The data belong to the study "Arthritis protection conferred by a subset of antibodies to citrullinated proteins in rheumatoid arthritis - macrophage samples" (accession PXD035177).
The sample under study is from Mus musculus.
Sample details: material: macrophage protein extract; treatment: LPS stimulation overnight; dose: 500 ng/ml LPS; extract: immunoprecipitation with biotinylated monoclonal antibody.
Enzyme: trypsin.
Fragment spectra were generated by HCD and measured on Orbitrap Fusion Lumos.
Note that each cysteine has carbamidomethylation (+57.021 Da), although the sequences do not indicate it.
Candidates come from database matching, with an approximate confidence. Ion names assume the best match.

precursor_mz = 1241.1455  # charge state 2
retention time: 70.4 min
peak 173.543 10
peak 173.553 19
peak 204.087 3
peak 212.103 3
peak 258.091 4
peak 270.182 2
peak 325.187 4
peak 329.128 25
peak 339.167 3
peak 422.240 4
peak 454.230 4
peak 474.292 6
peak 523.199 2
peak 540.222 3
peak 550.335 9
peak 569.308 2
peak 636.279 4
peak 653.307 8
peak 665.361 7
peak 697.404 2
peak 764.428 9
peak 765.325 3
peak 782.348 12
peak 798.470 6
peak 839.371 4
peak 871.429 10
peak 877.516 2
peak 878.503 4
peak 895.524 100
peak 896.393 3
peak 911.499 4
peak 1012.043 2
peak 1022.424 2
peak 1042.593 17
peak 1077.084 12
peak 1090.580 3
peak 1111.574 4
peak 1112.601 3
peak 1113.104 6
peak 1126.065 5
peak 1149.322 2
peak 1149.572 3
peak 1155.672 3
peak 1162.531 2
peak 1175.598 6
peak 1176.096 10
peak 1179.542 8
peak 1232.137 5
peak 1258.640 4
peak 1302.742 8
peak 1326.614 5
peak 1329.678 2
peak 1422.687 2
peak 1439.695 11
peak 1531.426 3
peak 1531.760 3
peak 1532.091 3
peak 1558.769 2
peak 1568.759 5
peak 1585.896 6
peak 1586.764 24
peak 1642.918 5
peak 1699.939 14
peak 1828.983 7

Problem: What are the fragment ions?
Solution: 474.292 [y4], 798.470 [y7], 895.524 [y8], 1042.593 [y9], 1155.672 [y10], 1302.742 [y11], 1585.896 [y14], 1642.918 [y15], 1699.939 [y16], 1828.983 [y17], 1077.084 [y20^2+], 1112.601 [y21^2+], 258.091 [b2], 329.128 [b3], 540.222 [b5], 653.307 [b6], 782.348 [b7], 839.371 [b8], 896.393 [b9], 1179.542 [b12], 1326.614 [b13], 1439.695 [b14], 1586.764 [b15], 1126.065 [b21^2+], 1175.598 [b22^2+], 877.516 [y8-H2O], 878.503 [y8-NH3], 523.199 [b5-NH3], 636.279 [b6-NH3], 765.325 [b7-NH3], 1568.759 [b15-H2O], 1558.769 [a15], 1232.137 [prec-H2O^2+], 212.103 [internal PN], 325.187 [internal PNL], 422.240 [internal PPNI], 454.230 [internal PNLE], 550.335 [internal PPNIK], 665.361 [internal PPNIKD], 1113.104 [y21^2+ isotope], 1176.096 [b22^2+ isotope]

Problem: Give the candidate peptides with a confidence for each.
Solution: CPAPNLEGGPSVFIFPPNIKDVL
P(correct): 99%
Runners-up: none

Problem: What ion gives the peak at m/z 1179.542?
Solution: For m/z 1179.542, the assignment is b12: the first 12 residues (CPAPNLEGGPSV), charge 1+.

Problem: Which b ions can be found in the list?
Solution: b2, b3, b5, b6, b7, b8, b9, b12, b13, b14, b15, b21 and b22.

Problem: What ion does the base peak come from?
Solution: That peak, m/z 895.524, is y8: the last 8 residues (PPNIKDVL), charge 1+.